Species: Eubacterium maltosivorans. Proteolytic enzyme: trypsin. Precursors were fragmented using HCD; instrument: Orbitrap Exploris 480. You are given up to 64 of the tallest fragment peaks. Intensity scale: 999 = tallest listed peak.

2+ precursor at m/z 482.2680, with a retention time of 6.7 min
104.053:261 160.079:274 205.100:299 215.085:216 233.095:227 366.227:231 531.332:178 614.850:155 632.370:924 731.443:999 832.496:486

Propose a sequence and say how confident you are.
MTVTEVKR (99%)

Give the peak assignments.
{"imm(M)": 104.053, "a2": 205.100, "b2-H2O": 215.085, "b2": 233.095, "y6++": 366.227, "y4": 531.332, "y5": 632.370, "y6": 731.443, "y7": 832.496}